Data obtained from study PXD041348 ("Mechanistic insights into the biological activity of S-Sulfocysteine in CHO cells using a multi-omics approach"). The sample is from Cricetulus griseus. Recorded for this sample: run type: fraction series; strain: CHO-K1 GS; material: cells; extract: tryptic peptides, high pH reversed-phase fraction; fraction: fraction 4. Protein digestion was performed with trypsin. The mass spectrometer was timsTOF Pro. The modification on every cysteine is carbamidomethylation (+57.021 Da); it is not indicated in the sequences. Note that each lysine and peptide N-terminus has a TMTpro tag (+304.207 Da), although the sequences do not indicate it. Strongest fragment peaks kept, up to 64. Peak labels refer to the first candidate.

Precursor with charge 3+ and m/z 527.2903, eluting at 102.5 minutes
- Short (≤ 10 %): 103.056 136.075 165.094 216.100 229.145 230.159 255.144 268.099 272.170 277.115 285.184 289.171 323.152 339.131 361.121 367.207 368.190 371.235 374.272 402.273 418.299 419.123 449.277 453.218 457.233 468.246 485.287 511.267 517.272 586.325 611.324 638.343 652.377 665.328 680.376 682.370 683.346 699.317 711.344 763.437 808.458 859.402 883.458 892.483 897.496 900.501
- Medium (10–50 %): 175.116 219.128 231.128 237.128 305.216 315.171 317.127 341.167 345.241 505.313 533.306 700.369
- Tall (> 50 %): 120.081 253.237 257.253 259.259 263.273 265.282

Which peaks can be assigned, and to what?
* 175.116 = y1 +R
* 272.170 = y2 +P
* 371.235 = y3 +V
* 485.287 = y4 +N
* 586.325 = y5 +T
* 700.369 = y6 +N
* 900.501 = y8 +TV
* 402.273 = b1 +P
* 533.306 = b2 +M
* 680.376 = b3 +F
* 255.144 = y2-NH3
* 682.370 = y6-H2O
* 683.346 = y6-NH3
* 883.458 = y8-NH3
* 374.272 = a1
* 505.313 = a2
* 652.377 = a3
* 120.081 = imm(F)

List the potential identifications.
PMFTVNTNVPR
Probability: 99%

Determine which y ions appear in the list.
y1, y2, y3, y4, y5, y6 and y8.

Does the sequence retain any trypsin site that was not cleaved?
Missed cleavages: none.

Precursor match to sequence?
Calc. m/z 527.2910, error -1.4 ppm.

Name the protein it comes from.
Macrophage migration inhibitory factor (Mif, G3HY08), residues 2 to 12.